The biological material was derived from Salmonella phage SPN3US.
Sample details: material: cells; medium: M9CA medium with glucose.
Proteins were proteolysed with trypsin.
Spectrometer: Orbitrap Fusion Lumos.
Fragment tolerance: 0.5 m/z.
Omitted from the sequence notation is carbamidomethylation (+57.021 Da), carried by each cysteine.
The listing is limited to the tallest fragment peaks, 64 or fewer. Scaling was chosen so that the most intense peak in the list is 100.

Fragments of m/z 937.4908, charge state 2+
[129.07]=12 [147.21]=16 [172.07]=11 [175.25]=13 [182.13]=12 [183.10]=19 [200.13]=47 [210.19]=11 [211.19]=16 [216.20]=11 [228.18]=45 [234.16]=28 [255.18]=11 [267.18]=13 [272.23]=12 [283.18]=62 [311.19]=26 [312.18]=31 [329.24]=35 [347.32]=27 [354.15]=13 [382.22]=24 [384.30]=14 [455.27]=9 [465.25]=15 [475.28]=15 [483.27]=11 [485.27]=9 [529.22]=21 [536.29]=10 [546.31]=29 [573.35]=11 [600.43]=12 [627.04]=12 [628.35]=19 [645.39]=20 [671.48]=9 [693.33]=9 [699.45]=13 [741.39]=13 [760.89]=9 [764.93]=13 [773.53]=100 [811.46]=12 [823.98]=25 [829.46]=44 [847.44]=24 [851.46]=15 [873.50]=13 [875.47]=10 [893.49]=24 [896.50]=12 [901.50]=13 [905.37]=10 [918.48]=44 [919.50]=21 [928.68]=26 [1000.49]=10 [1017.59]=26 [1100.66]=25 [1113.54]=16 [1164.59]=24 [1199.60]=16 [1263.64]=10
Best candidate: QVTPGQVM[Oxidation]VASDVAQLSK - confident
Modifications: oxidation on M8
Chemical formula: C79H136N22O28S
Calculated mass: 1872.9615 Da
Share of listed intensity explained: 62%
Bond coverage: 15 of 17
Order taken from the database: P4-G5, S11-D12
Assigned peaks:
| m/z | ion |
|---|---|
| 773.53 | y15++ |
| 200.13 | a2+ |
| 228.18 | b2+ |
| 918.48 | y9+ |
| 829.46 | a8+ or y8-H2O+ |
| 329.24 | b3+ |
| 312.18 | b3-NH3+ |
| 546.31 | y5+ |
| 234.16 | y2+ |
| 347.32 | y3+ |
| 1017.59 | y10+ |
| 928.68 | prec-H2O++ |
| 311.19 | b3-H2O+ |
| 823.98 | y16++ |
| 847.44 | y8+ |
| 1164.59 | y11+ |
| 919.50 | y9+ isotope |
| 645.39 | y6+ |
| 628.35 | y6-NH3+ |
| 147.21 | y1+ |
| 211.19 | b2-NH3+ |
| 475.28 | y4+ |
| 465.25 | b5-H2O+ |
| 901.50 | y9-NH3+ |
| 873.50 | y17++ |
| 129.07 | y1-H2O+ |
| 483.27 | b5+ |
| 210.19 | b2-H2O+ |
| 1263.64 | y12+ |
| 1000.49 | y10-NH3+ |
| 693.33 | b7-NH3+ |
| 455.27 | a5+ |